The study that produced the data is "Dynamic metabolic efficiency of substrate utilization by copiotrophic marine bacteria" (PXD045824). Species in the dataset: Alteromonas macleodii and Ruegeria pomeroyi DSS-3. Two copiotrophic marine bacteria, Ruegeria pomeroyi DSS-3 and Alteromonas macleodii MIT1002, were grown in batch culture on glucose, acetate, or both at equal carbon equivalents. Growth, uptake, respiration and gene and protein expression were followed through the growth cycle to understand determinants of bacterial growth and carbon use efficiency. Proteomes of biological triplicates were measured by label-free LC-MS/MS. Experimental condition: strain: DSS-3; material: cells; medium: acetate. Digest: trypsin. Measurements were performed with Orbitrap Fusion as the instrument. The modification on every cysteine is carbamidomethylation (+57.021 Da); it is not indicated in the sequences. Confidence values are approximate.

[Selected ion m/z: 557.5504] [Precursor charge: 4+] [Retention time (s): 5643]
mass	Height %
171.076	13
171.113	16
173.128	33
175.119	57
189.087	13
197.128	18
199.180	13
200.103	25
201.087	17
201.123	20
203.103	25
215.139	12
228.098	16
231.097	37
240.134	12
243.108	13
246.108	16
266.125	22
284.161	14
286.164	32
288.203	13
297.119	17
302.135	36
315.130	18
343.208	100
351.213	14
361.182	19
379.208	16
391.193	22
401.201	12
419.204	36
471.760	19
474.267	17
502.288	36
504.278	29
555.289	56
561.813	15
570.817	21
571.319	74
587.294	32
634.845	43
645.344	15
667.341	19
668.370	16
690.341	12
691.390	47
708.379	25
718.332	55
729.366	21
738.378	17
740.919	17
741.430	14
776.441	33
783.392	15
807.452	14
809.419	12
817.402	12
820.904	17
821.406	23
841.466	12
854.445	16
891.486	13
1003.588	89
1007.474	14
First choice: SGTSLTEAVLGAHPVVHPLGER 99%
Elemental formula: C97H159N29O31
Calculated monoisotopic mass: 2226.1757 Da
Bond coverage: 14 of 21
From protein: TPR/sulfotransferase domain protein (SPO2903, Q5LPE5)
Protein's organism: Ruegeria pomeroyi
Order not shown by the fragments: S1-T3, S4-L5, T6-E7, G11-A12, P14-V15, G20-E21
Fragment ions:
y1 +R	175.119
y3 +GE	361.182
y4 +L	474.267
y5 +P	571.319
y5²⁺	286.164
y6 +H	708.379
y7 +V	807.452
y9²⁺ +PV	502.288
y10²⁺ +H	570.817
y12²⁺ +GA	634.845
y13²⁺ +L	691.390
y14²⁺ +V	740.919
y15²⁺ +A	776.441
y17²⁺ +TE	891.486
b3 +SGT	246.108
y10-H2O²⁺	561.813
b3-H2O	228.098
b4-H2O	315.130
int. GAH	266.125
int. TEA	302.135
int. LGAH	379.208
int. TEAV	401.201